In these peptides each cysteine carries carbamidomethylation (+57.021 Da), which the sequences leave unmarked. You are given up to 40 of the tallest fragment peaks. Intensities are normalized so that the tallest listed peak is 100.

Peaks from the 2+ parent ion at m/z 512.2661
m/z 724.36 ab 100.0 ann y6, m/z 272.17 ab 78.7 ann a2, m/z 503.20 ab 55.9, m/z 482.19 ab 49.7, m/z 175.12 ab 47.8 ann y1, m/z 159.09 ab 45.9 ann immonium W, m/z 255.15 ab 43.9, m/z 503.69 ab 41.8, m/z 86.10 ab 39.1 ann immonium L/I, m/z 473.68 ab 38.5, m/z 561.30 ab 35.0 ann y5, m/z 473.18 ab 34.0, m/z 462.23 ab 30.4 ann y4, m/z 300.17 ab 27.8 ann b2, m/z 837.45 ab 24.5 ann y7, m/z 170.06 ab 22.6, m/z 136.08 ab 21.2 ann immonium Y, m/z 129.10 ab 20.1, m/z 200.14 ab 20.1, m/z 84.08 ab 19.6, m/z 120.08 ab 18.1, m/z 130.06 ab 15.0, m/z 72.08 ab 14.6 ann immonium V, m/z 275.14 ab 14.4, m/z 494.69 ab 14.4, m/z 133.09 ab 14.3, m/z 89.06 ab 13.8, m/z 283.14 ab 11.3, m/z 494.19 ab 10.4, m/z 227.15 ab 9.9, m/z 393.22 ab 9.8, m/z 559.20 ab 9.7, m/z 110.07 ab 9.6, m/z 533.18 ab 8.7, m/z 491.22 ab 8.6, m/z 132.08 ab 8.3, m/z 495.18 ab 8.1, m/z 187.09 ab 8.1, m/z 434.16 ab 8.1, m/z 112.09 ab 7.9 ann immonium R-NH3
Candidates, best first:
1) WLYVGTER, 0.99
Chemical formula: C48H70N12O13; Mass error: -0.9 ppm; Bonds covered: 5 of 7; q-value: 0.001; Stretches of unproven order: G5-E7

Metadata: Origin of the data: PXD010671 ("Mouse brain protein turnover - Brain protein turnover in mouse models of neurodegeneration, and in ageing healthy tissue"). The biological material was derived from Mus musculus. Conditions of this sample: medium: heavy lysine (13C6-lysine) diet. The proteins were cleaved with trypsin. Acquisition: HCD on Q Exactive.